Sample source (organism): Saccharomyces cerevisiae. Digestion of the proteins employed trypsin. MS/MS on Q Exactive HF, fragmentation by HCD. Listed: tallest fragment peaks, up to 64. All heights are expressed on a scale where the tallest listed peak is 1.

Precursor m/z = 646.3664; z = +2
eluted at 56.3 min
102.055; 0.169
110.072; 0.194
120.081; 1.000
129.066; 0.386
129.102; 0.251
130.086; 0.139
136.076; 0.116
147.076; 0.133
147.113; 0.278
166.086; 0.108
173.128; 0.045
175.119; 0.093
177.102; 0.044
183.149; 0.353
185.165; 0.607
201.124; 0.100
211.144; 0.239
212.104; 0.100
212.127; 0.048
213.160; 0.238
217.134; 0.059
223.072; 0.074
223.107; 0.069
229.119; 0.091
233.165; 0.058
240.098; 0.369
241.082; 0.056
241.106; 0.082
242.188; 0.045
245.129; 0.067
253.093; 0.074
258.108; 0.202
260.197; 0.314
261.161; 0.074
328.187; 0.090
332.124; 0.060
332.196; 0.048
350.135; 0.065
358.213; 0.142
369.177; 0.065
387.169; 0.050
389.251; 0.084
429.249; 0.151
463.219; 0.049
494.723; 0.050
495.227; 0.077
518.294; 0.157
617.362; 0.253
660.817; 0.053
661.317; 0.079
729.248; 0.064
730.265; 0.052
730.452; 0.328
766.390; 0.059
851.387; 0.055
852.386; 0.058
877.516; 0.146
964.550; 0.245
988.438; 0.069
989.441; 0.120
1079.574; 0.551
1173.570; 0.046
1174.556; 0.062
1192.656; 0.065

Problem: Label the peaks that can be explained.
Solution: 175.119 (y1), 389.251 (y3), 518.294 (y4), 617.362 (y5), 730.452 (y6), 877.516 (y7), 964.550 (y8), 1079.574 (y9), 1192.656 (y10), 213.160 (b2), 328.187 (b3), 185.165 (a2), 332.124 (int. DSF-H2O), 350.135 (int. DSF), 463.219 (int. LDSF), 102.055 (imm. E), 120.081 (imm. F)

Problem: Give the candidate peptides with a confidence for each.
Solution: VLDSFLVEITR
Estimated confidence: very strong
Alternatives: none

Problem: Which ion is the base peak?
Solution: The signal at m/z 120.081 is annotated imm. F: the immonium ion of phenylalanine.

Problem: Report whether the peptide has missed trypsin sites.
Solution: Missed sites: 0.